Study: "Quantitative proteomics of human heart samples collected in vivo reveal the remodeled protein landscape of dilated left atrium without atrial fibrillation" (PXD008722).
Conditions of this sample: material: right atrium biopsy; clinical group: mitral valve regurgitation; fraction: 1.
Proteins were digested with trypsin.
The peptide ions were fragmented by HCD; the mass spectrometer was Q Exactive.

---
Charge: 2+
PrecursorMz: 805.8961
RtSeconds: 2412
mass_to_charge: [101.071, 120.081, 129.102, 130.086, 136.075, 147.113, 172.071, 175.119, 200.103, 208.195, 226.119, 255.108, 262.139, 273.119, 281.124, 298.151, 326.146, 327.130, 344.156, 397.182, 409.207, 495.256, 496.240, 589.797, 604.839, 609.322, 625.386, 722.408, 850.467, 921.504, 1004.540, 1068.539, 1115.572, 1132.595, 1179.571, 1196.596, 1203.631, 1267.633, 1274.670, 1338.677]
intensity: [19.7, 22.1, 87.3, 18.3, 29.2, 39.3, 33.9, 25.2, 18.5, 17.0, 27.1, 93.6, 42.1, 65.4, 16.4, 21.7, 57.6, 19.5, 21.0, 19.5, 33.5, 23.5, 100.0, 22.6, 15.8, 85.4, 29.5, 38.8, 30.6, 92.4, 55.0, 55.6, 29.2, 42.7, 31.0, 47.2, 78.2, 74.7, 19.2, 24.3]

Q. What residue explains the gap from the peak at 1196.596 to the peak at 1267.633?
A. The match is alanine (A): gap 71.037, residue mass 71.037.

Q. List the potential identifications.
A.
1. GNTAAQM(ox)AQILSFN(deam)K [0.99]

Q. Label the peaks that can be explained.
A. 101.071: immonium Q, 120.081: immonium F, 129.102: y1-H2O, 130.086: y1-NH3, 147.113: y1, 172.071: b2, 200.103: AQ internal, 255.108: b3-H2O, 262.139: y2, 273.119: b3, 326.146: b4-H2O, 327.130: b4-NH3, 344.156: b4, 397.182: b5-H2O, 409.207: y3, 496.240: y4, 589.797: y10-H2O++, 609.322: y5, 722.408: y6, 850.467: y7, 921.504: y8, 1004.540: y9-CH4SO, 1068.539: y9, 1132.595: y10-CH4SO, 1179.571: y10-NH3, 1196.596: y10, 1203.631: y11-CH4SO, 1267.633: y11, 1274.670: y12-CH4SO, 1338.677: y12

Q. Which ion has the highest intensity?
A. The ion observed at m/z 496.240 is y4. It represents the last 4 residues (SFNK), charge 1+.

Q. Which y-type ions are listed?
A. y1, y2, y3, y4, y5, y6, y7, y8, y9, y10, y11 and y12.